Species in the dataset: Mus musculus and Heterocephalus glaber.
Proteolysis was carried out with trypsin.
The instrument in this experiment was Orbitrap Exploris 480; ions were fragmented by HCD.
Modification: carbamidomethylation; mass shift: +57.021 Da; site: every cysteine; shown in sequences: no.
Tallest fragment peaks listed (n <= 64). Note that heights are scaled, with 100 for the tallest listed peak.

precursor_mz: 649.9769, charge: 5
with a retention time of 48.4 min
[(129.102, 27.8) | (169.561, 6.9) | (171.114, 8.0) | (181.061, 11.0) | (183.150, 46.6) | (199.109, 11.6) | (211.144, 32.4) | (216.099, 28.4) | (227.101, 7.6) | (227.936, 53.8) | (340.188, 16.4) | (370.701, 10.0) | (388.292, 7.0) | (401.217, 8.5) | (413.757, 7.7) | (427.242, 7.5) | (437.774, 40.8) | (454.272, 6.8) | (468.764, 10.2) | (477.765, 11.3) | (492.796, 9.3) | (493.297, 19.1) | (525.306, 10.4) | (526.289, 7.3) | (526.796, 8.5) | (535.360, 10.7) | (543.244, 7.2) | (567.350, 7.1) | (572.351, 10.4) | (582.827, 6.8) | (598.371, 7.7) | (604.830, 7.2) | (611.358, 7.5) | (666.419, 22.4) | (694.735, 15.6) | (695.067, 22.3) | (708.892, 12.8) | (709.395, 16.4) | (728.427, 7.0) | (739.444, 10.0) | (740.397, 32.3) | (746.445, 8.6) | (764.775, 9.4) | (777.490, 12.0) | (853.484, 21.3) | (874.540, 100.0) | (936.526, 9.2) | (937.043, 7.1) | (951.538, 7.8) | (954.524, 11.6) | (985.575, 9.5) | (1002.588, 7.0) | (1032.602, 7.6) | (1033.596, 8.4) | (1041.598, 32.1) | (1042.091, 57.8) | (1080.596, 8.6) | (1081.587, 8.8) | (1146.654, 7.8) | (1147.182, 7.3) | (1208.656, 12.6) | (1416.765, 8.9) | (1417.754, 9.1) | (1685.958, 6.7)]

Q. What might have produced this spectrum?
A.
1. SQGKPIELTPLPLLKDVPTSEQPELFLKK - 0.99

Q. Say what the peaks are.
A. 388.292 -> y3 +LKK; 535.360 -> y4 +F; 777.490 -> y6 +EL; 874.540 -> y7 +P; 437.774 -> y7^2; 1002.588 -> y8 +Q; 1416.765 -> y12; 708.892 -> y12^2; 936.526 -> y16^2; 1041.598 -> y18^2 +PL; 694.735 -> y18^3; 1146.654 -> y20^2 +PL; 764.775 -> y20^3; 216.099 -> b2 +SQ; 401.217 -> b4 +GK; 611.358 -> b6 +PI; 740.397 -> b7 +E; 370.701 -> b7^2; 853.484 -> b8 +L; 427.242 -> b8^2; 954.524 -> b9 +T; 477.765 -> b9^2; 526.289 -> b10^2 +P; 582.827 -> b11^2 +L; 129.102 -> y1-18; 985.575 -> y8-17; 492.796 -> y8-18^2; 493.297 -> y8-17^2; 1032.602 -> y18-18^2; 468.764 -> b9-18^2; 171.114 -> internal-TP-28; 183.150 -> internal-PI-28; 199.109 -> internal-TP; 211.144 -> internal-PI; 227.101 -> internal-PE; 340.188 -> internal-PIE; 543.244 -> internal-PTSEQ; 567.350 -> internal-PLLKD; 666.419 -> internal-PLLKDV; 695.067 -> y18^3+i; 709.395 -> y12^2+i; 1042.091 -> y18^2+i